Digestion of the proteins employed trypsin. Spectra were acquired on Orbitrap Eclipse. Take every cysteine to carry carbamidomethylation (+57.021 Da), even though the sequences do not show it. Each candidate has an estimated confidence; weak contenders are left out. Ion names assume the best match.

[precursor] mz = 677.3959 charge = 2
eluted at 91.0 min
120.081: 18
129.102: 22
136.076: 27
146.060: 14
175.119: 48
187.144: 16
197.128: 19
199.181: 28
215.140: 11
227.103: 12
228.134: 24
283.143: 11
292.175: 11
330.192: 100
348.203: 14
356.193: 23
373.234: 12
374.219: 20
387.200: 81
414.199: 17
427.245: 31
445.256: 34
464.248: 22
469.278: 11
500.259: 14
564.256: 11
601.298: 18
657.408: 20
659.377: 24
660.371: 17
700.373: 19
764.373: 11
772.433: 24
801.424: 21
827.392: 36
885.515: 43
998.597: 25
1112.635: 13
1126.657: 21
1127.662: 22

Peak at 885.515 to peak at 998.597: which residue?
The gap comes to 113.082. The residue that fits is leucine or isoleucine (L/I), residue mass 113.084.

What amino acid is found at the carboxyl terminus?
Arginine, written R.

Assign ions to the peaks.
[(175.119, "y1 +R"), (657.408, "y7"), (772.433, "y8 +D"), (885.515, "y9 +I"), (998.597, "y10 +I"), (1126.657, "y11 +Q"), (228.134, "b2 +VQ"), (356.193, "b3 +Q"), (469.278, "b4 +I"), (1127.662, "y11 isotope")]

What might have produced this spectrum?
VQQIIDAAVALGR
Estimated probability: 99%

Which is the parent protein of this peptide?
Ribonuclease J (rnj, P9WGZ9), residues 245 to 257.

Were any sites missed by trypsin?
Missed cleavages: none.

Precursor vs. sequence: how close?
Calc. m/z 677.3961, error -0.3 ppm.

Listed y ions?
y1, y7, y8, y9, y10 and y11.